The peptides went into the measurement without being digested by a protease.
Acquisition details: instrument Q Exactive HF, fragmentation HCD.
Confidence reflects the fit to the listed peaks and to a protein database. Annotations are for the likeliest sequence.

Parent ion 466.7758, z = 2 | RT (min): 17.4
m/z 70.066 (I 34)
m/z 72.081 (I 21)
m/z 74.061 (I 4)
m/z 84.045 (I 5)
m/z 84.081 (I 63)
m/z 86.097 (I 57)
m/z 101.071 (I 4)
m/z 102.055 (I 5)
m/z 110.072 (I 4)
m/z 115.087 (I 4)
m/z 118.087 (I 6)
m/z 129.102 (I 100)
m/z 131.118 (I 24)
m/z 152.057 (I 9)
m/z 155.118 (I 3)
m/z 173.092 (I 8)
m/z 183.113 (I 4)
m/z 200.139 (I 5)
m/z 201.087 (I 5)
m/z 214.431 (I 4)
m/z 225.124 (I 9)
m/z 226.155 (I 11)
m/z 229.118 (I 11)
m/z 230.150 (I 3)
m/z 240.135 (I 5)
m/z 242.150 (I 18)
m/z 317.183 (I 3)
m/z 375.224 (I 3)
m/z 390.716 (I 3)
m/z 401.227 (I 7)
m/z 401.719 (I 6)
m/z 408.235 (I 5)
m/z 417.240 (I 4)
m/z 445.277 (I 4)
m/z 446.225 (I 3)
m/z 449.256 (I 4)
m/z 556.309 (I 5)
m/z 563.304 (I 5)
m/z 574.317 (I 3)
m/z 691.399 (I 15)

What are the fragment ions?
y1	118.09
y3	375.22
y5	563.30
y6	691.40
b2	242.15
b7++	408.24
y2-H2O	229.12
y7-H2O++	401.23
y7-NH3++	401.72
b2-NH3	225.12
internal KST	317.18
internal KSTK	445.28
internal STKE	446.23
V immonium	72.08
T immonium	74.06
E-H2O immonium	84.05
K-NH3 immonium	84.08
L/I immonium	86.10
Q immonium	101.07
E immonium	102.06

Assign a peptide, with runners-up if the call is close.
LQKSTKEV
Match confidence: 95%
Not ruled out: n/a

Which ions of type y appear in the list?
y1, y3, y5 and y6.

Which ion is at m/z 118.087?
The peak at m/z 118.087 is y1: the last residue (V), charge 1+.